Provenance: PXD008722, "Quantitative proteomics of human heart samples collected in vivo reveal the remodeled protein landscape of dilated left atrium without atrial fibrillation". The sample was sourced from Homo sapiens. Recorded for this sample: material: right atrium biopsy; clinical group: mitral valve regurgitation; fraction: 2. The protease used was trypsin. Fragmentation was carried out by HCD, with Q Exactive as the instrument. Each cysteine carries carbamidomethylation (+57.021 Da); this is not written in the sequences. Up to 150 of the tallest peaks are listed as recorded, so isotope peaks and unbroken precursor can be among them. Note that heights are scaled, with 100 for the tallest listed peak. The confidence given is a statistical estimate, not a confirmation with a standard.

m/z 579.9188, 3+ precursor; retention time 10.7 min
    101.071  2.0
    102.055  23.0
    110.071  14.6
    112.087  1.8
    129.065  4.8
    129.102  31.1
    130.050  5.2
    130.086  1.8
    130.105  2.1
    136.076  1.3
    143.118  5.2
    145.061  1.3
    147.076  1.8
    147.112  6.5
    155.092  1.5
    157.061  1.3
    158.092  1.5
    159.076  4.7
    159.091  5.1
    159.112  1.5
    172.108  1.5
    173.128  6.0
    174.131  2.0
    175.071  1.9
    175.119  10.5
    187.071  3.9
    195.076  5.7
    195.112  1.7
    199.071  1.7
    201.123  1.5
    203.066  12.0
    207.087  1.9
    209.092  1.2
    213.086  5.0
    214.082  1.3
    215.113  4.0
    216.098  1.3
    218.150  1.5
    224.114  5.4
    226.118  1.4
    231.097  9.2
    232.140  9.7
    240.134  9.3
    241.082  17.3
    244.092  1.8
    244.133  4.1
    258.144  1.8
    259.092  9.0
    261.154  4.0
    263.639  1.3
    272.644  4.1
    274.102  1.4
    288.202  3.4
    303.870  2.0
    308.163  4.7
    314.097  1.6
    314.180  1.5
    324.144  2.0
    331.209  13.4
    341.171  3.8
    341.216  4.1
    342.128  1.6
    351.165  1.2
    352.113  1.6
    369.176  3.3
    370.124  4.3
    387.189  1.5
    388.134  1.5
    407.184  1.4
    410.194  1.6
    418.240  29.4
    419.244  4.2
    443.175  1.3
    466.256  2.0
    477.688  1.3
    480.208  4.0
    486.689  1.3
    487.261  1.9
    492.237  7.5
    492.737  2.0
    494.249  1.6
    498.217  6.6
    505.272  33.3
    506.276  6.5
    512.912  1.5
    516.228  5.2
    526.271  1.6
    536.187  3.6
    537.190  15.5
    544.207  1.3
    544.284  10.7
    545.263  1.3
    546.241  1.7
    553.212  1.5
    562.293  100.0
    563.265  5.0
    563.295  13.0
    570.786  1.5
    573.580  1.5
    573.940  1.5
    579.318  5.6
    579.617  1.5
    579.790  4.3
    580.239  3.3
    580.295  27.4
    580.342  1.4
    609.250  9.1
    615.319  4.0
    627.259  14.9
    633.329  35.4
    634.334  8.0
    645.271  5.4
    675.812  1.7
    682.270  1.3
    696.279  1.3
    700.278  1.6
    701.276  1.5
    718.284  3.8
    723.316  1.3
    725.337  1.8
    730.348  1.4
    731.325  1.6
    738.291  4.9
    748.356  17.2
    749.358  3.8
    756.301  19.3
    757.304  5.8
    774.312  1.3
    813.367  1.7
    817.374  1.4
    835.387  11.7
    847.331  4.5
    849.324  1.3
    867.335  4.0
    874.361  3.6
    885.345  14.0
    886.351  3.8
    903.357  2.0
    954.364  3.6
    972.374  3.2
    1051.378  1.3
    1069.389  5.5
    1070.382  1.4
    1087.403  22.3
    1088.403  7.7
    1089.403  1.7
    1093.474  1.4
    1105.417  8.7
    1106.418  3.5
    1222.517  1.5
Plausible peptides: {"EEEKEEESDAGSSVGR": 0.99}
Calculated mass: 1736.7337 Da
Precursor mass error: +0.5 ppm
Matched intensity: 67%
Cleavages seen: 14 of 15
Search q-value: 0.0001
From protein: Serine/threonine/tyrosine-interacting-like protein 2 (STYXL2, Q5VZP5)
Location: 414-429
Protein's organism: Homo sapiens
Fragment assignments:
101.071	internal-AG-CO
102.055	a1+
112.087	Imm-R-NH3
129.065	internal-AG
145.061	internal-GS
147.076	internal-SS-CO
157.061	internal-SS-H2O
158.092	y1-NH3+
159.076	internal-DA-CO
175.071	internal-SS
175.119	y1+
187.071	internal-DA
203.066	internal-SD
215.113	y2-NH3+
216.098	internal-AGS
231.097	a2+
232.140	y2+
240.134	internal-EK-H2O
241.082	b2-H2O+
244.092	internal-DAG
244.133	y5-H2O++
258.144	internal-EK
259.092	b2+
272.644	y6-H2O++
274.102	internal-SDA
308.163	y7-H2O++
314.180	y3-NH3+
331.209	y3+
369.176	internal-EEK-H2O
370.124	b3-H2O+
387.189	internal-EEK
388.134	b3+
418.240	y4+
419.244	y4+ M+1
443.175	b7-H2O++
486.689	b8-H2O++
487.261	y5-H2O+
498.217	b4-H2O+
505.272	y5+
506.276	y5+ M+1
516.228	b4+
544.207	b9-H2O++
544.284	y6-H2O+
545.263	y6-NH3+
553.212	b9++
562.293	y6+
563.295	y6+ M+1
615.319	y7-H2O+
627.259	b5-H2O+
633.329	y7+
634.334	y7+ M+1
645.271	b5+
675.812	y13++
730.348	y8-H2O+
731.325	y8-NH3+
748.356	y8+
749.358	y8+ M+1
756.301	b6-H2O+
757.304	b6-H2O+ M+1
774.312	b6+
817.374	y9-H2O+
835.387	y9+
885.345	b7-H2O+
886.351	b7-H2O+ M+1
903.357	b7+
972.374	b8-H2O+
1087.403	b9-H2O+
1088.403	b9-H2O+ M+1
1089.403	b9-H2O+ M+2
1093.474	y11+
1105.417	b9+
1106.418	b9+ M+1
1222.517	y12+